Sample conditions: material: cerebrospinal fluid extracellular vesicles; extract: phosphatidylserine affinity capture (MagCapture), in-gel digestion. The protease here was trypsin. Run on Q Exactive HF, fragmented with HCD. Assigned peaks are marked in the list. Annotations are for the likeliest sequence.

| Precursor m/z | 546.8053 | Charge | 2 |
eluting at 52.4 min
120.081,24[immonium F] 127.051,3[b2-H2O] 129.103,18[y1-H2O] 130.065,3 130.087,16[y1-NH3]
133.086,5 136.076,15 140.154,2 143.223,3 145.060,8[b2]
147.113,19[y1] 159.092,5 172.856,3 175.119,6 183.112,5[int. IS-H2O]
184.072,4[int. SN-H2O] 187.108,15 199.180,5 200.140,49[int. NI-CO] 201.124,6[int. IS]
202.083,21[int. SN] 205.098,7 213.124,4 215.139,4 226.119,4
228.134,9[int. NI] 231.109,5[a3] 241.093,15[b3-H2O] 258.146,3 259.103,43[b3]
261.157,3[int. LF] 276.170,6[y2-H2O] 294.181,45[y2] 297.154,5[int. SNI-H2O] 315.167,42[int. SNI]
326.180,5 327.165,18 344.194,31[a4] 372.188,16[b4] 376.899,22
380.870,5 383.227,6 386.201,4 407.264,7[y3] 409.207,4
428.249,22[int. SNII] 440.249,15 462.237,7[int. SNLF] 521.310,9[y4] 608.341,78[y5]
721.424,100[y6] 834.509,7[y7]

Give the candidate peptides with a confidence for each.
{"GSNIISNLFK": 0.99}

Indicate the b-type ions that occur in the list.
b2, b3 and b4.

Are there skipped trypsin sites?
No, none.